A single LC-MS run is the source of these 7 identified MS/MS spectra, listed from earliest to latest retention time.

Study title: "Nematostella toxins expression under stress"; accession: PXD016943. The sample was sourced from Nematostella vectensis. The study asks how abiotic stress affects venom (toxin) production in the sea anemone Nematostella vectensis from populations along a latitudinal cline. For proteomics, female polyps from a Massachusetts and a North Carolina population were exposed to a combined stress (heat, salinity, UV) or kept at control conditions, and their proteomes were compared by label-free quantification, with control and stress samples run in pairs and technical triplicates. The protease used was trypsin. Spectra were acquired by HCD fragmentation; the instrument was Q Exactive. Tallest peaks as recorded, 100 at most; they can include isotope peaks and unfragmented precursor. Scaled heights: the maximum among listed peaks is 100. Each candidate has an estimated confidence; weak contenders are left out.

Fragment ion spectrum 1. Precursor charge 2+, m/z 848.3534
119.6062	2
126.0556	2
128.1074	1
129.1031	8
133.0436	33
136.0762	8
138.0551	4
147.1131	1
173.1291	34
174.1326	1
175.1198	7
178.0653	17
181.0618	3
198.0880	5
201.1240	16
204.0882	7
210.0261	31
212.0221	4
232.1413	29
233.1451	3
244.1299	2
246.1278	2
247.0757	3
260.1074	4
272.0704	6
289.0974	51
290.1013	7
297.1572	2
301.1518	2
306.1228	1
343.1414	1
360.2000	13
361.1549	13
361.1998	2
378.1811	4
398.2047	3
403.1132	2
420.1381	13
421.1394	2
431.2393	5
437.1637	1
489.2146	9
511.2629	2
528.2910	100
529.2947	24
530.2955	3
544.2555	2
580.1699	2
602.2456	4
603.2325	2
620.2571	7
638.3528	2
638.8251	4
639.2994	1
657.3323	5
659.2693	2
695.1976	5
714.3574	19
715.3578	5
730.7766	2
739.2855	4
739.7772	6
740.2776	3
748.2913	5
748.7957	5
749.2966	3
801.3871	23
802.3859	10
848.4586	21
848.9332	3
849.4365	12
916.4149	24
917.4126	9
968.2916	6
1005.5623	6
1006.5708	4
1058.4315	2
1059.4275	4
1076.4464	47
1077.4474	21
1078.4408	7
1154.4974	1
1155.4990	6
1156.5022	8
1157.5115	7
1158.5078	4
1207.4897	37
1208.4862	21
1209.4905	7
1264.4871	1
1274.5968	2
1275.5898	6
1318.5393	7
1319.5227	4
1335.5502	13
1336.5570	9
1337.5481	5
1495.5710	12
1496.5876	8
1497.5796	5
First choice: TVC[Carbamidomethyl]QMC[Carbamidomethyl]DSGEPAQGR, probability 0.99
Residues whose order the peaks leave open: T1-V2
Interpreted peaks: 133.0436 (imm C(cam)) | 173.1291 (a2) | 174.1326 (a2 iso1) | 175.1198 (y1) | 201.1240 (b2) | 232.1413 (y2) | 233.1451 (y2 iso1) | 260.1074 (int VC[Carbamidomethyl]) | 289.0974 (int C[Carbamidomethyl]Q) | 290.1013 (int C[Carbamidomethyl]Q iso1) | 297.1572 (int PAQ) | 343.1414 (b3-H2O) | 360.2000 (y3) | 361.1549 (b3) | 361.1998 (y3 iso1) | 420.1381 (int C[Carbamidomethyl]QM) | 421.1394 (int C[Carbamidomethyl]QM iso1) | 431.2393 (y4) | 489.2146 (b4) | 511.2629 (y5-NH3) | 528.2910 (y5) | 529.2947 (y5 iso1) | 530.2955 (y5 iso2) | 580.1699 (int C[Carbamidomethyl]QMC[Carbamidomethyl]) | 602.2456 (b5-H2O) | 603.2325 (b5-NH3) | 620.2571 (b5) | 657.3323 (y6) | 659.2693 (y12-H2O 2+) | 714.3574 (y7) | 715.3578 (y7 iso1) | 739.2855 (y13-H2O 2+) | 739.7772 (y13-NH3 2+) | 740.2776 (y13-NH3 2+ iso1) | 748.2913 (y13 2+) | 748.7957 (y13 2+ iso1) | 749.2966 (y13 2+ iso2) | 801.3871 (y8) | 802.3859 (y8 iso1) | 916.4149 (y9) | 917.4126 (y9 iso1) | 1058.4315 (y10-H2O) | 1059.4275 (y10-NH3) | 1076.4464 (y10) | 1077.4474 (y10 iso1) | 1207.4897 (y11) | 1208.4862 (y11 iso1) | 1209.4905 (y11 iso2) | 1335.5502 (y12) | 1336.5570 (y12 iso1) | 1495.5710 (y13)

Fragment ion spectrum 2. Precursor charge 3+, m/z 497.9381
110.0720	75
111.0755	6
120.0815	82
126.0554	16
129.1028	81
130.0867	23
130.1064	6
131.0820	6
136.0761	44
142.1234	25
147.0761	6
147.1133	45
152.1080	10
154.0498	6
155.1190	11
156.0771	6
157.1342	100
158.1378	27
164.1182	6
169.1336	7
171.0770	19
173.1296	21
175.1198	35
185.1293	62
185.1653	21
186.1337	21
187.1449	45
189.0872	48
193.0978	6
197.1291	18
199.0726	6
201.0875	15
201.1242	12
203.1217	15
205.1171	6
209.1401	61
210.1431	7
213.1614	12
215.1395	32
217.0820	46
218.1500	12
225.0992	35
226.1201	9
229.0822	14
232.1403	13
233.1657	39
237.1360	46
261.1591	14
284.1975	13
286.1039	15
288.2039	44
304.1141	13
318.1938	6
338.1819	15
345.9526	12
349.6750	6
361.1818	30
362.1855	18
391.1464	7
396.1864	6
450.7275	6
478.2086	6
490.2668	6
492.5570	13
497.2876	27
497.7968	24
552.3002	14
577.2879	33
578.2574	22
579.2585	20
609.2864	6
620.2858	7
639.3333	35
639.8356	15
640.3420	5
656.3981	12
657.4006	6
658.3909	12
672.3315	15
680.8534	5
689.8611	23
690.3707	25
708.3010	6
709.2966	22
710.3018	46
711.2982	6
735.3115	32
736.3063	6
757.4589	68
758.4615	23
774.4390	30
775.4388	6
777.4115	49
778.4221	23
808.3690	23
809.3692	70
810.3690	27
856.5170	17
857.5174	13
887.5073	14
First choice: LTSSSEIGKEELAK, probability 0.90
Protein match: Uncharacterized protein (NEMVEDRAFT_v1g248321, A7T095) | Residues whose order the peaks leave open: S5-I7, G8-L12
Interpreted peaks: 129.1028 (y1-H2O) | 130.0867 (y1-NH3) | 130.1064 (y1-H2O iso1) | 147.1133 (y1) | 187.1449 (a2) | 197.1291 (b2-H2O) | 201.1242 (y2-NH3) | 215.1395 (b2) | 218.1500 (y2) | 552.3002 (y10 2+) | 639.3333 (y12 2+) | 639.8356 (y12 2+ iso1) | 640.3420 (y12 2+ iso2) | 680.8534 (y13-H2O 2+) | 689.8611 (y13 2+) | 774.4390 (y7) | 775.4388 (y7 iso1)

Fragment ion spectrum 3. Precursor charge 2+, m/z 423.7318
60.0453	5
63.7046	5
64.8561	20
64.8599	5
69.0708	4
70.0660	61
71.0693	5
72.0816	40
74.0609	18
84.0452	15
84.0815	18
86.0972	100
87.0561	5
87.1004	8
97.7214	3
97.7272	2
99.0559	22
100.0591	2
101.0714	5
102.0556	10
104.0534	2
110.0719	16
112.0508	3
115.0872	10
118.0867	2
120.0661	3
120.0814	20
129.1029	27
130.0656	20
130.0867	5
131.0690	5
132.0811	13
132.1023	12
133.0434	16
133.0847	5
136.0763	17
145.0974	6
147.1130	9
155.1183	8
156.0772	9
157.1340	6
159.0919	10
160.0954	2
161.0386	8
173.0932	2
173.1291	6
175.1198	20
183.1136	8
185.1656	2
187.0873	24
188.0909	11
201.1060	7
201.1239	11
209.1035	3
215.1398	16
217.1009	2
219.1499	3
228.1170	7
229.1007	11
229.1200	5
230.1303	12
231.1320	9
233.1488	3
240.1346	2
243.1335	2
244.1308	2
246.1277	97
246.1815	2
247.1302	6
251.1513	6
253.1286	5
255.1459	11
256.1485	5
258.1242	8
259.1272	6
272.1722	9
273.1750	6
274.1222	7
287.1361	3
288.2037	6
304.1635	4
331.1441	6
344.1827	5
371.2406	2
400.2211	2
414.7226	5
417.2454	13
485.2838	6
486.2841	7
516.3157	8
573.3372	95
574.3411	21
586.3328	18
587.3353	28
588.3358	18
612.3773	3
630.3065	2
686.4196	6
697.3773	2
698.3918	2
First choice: C[Carbamidomethyl]IGVIER, probability 0.99
Protein match: Glutamate dehydrogenase (NEMVEDRAFT_v1g243194, A7S6F3) | Residues whose order the peaks leave open: none
Interpreted peaks: 72.0816 (imm V) | 84.0452 (imm E-H2O) | 86.0972 (imm L/I) | 87.1004 (imm L/I iso1) | 102.0556 (imm E) | 133.0434 (a1) | 175.1198 (y1) | 246.1277 (a2) | 247.1302 (a2 iso1) | 274.1222 (b2) | 287.1361 (y2-NH3) | 304.1635 (y2) | 331.1441 (b3) | 400.2211 (y3-NH3) | 414.7226 (precursor-H2O 2+) | 417.2454 (y3) | 516.3157 (y4) | 573.3372 (y5) | 574.3411 (y5 iso1) | 686.4196 (y6)

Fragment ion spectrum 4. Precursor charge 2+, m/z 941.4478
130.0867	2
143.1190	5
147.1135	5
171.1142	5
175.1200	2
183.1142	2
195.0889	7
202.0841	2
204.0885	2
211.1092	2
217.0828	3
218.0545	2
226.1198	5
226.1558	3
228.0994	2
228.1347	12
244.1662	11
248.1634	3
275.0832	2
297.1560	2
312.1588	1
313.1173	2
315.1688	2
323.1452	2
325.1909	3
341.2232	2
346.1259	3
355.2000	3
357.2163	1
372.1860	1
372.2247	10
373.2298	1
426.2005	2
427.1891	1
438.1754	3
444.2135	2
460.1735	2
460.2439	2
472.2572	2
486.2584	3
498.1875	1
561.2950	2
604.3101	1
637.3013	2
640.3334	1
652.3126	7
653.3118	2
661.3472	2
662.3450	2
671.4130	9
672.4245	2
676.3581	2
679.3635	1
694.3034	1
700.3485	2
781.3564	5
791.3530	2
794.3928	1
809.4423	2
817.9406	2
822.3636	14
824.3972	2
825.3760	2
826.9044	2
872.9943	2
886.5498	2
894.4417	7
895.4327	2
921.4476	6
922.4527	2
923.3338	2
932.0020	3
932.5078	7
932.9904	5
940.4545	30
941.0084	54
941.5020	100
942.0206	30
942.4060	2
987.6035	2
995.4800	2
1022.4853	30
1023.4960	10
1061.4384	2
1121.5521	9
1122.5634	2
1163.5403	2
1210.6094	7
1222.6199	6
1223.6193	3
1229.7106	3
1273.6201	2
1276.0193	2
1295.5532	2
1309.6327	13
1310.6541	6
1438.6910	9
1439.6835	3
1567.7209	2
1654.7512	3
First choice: LNSEESTVTVC[Carbamidomethyl]TTSEPK, probability 0.99
Protein match: DZF domain-containing protein (NEMVEDRAFT_v1g11096, A7S2H5) | Residues whose order the peaks leave open: L1-N2, S14-E15
Interpreted peaks: 130.0867 (y1-NH3) | 147.1135 (y1) | 202.0841 (int NS) | 211.1092 (b2-NH3) | 217.0828 (int SE) | 226.1558 (y2-H2O) | 228.1347 (b2) | 244.1662 (y2) | 297.1560 (b3-H2O) | 315.1688 (b3) | 346.1259 (int SEE) | 355.2000 (y3-H2O) | 426.2005 (b4-H2O) | 427.1891 (b4-NH3) | 444.2135 (b4) | 460.2439 (y4) | 561.2950 (y5) | 662.3450 (y6) | 822.3636 (y7) | 921.4476 (y8) | 922.4527 (y8 iso1) | 1022.4853 (y9) | 1023.4960 (y9 iso1) | 1121.5521 (y10) | 1122.5634 (y10 iso1) | 1222.6199 (y11) | 1223.6193 (y11 iso1) | 1309.6327 (y12) | 1438.6910 (y13) | 1439.6835 (y13 iso1) | 1567.7209 (y14) | 1654.7512 (y15)

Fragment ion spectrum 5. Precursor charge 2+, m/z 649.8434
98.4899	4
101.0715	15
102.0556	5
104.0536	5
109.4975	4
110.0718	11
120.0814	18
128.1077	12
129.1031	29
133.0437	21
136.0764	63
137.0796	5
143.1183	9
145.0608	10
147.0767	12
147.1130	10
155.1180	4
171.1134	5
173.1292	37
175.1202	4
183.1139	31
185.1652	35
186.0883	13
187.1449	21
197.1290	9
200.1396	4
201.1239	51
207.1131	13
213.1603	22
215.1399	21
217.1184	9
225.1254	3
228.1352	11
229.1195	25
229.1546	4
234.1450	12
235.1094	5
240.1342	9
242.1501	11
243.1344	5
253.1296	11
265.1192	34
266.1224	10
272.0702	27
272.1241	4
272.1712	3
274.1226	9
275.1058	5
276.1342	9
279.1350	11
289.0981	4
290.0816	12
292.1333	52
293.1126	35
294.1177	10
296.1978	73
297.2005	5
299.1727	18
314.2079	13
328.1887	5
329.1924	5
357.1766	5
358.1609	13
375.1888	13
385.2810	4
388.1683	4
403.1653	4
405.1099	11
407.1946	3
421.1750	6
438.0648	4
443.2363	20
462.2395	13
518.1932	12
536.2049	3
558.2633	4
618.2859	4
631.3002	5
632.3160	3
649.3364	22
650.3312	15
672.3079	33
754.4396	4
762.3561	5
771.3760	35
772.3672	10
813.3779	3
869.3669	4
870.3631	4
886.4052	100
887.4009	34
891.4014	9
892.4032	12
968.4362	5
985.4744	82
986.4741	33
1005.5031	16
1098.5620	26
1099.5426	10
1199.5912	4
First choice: VTIVDVNDNGPR, probability 0.99
Residues whose order the peaks leave open: none
Interpreted peaks: 173.1292 (a2) | 175.1202 (y1) | 183.1139 (b2-H2O) | 201.1239 (b2) | 272.1712 (y2) | 296.1978 (b3-H2O) | 297.2005 (b3-H2O iso1) | 314.2079 (b3) | 328.1887 (int IVD) | 329.1924 (y3) | 443.2363 (y4) | 558.2633 (y5) | 672.3079 (y6) | 771.3760 (y7) | 869.3669 (y8-NH3) | 870.3631 (y8-NH3 iso1) | 886.4052 (y8) | 887.4009 (y8 iso1) | 968.4362 (y9-NH3) | 985.4744 (y9) | 986.4741 (y9 iso1) | 1098.5620 (y10) | 1199.5912 (y11)

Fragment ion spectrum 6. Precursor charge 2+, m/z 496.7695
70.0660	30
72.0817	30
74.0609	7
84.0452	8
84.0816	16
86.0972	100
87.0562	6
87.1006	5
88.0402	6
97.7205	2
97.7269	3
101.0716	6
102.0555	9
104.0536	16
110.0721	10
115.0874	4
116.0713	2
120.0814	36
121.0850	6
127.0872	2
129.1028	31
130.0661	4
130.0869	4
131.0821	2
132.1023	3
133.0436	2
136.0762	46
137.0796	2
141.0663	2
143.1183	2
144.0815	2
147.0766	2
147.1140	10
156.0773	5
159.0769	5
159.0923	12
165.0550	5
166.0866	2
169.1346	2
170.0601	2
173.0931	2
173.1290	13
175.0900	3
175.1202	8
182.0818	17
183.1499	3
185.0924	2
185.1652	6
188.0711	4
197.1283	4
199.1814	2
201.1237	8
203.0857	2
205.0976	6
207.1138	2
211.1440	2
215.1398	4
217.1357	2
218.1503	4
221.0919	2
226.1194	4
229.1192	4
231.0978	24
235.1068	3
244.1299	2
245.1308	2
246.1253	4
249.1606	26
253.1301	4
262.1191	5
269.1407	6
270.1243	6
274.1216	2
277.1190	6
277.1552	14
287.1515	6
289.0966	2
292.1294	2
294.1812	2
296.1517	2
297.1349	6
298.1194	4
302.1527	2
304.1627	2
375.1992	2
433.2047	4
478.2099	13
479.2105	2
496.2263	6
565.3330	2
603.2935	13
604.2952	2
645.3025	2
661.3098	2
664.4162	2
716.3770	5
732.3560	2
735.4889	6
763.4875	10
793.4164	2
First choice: LYLPMNNK, probability 0.95
Protein match: CFA20 domain-containing protein (NEMVEDRAFT_v1g190658, A7SJZ7) | Residues whose order the peaks leave open: L1-Y2, P4-M5
Interpreted peaks: 70.0660 (imm P) | 84.0816 (imm K-NH3) | 86.0972 (imm L/I) | 87.0562 (imm N) | 87.1006 (imm L/I iso1) | 104.0536 (imm M) | 129.1028 (y1-H2O) | 130.0869 (y1-NH3) | 136.0762 (imm Y) | 137.0796 (imm Y iso1) | 147.1140 (y1) | 244.1299 (y2-NH3) | 249.1606 (a2) | 277.1552 (b2) | 302.1527 (y5 2+) | 375.1992 (y3) | 603.2935 (y5) | 604.2952 (y5 iso1) | 716.3770 (y6)

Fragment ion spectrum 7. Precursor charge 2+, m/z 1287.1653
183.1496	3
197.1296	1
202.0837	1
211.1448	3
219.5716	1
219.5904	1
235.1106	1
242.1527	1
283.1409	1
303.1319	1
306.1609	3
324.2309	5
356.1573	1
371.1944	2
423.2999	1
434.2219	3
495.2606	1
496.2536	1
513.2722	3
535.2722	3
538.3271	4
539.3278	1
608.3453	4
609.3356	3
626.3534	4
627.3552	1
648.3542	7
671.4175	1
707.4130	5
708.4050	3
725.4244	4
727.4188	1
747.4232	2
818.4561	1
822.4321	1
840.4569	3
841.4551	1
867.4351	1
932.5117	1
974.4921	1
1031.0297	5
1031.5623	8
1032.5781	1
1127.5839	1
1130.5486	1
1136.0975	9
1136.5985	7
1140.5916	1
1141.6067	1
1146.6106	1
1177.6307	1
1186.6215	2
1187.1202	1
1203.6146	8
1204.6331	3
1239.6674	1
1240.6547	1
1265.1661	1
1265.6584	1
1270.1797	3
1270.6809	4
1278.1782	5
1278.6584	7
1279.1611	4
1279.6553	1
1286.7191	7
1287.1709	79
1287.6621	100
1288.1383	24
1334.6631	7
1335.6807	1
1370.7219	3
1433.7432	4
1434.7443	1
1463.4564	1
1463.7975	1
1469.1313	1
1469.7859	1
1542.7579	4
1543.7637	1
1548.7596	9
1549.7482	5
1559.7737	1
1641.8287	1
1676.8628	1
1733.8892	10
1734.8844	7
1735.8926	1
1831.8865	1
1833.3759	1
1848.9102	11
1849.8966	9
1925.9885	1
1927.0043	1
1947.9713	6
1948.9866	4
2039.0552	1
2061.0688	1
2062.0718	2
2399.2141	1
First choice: SNTPILVDGKDVMGDVNAVLTQMR, probability 0.99
Protein match: Glucose-6-phosphate isomerase (NEMVEDRAFT_v1g189712, A7SGU1) | Residues whose order the peaks leave open: S1-N2, P4-I5
Interpreted peaks: 183.1496 (int PI-CO) | 202.0837 (b2) | 211.1448 (int PI) | 303.1319 (b3) | 306.1609 (y2) | 324.2309 (int PIL) | 423.2999 (int PILV) | 434.2219 (y3) | 495.2606 (b5-H2O) | 496.2536 (b5-NH3) | 513.2722 (b5) | 535.2722 (y4) | 538.3271 (int PILVD) | 539.3278 (int PILVD iso1) | 608.3453 (b6-H2O) | 609.3356 (b6-NH3) | 626.3534 (b6) | 627.3552 (b6 iso1) | 648.3542 (y5) | 707.4130 (b7-H2O) | 708.4050 (b7-NH3) | 725.4244 (b7) | 747.4232 (y6) | 818.4561 (y7) | 822.4321 (b8-H2O) | 840.4569 (b8) | 841.4551 (b8 iso1) | 867.4351 (y16 2+) | 932.5117 (y8) | 974.4921 (y18 2+) | 1031.0297 (y19 2+) | 1031.5623 (y9) | 1127.5839 (y21-NH3 2+) | 1136.0975 (y21 2+) | 1136.5985 (y21 2+ iso1) | 1140.5916 (b11) | 1146.6106 (y10) | 1177.6307 (y22-H2O 2+) | 1186.6215 (y22 2+) | 1187.1202 (y22 2+ iso1) | 1203.6146 (y11) | 1239.6674 (b12) | 1278.1782 (precursor-H2O 2+) | 1278.6584 (precursor-NH3 2+) | 1279.1611 (precursor-NH3 2+ iso1) | 1279.6553 (precursor-NH3 2+ iso2) | 1287.1709 (precursor 2+) | 1287.6621 (precursor 2+ iso1) | 1334.6631 (y12) | 1370.7219 (b13) | 1433.7432 (y13) | 1434.7443 (y13 iso1) | 1542.7579 (b15) | 1543.7637 (b15 iso1) | 1548.7596 (y14) | 1641.8287 (b16) | 1676.8628 (y15) | 1733.8892 (y16) | 1734.8844 (y16 iso1) | 1735.8926 (y16 iso2) | 1831.8865 (y17-NH3) | 1848.9102 (y17) | 1925.9885 (b19) | 1927.0043 (b19 iso1) | 1947.9713 (y18) | 1948.9866 (y18 iso1) | 2039.0552 (b20) | 2061.0688 (y19) | 2062.0718 (y19 iso1) | 2399.2141 (b23)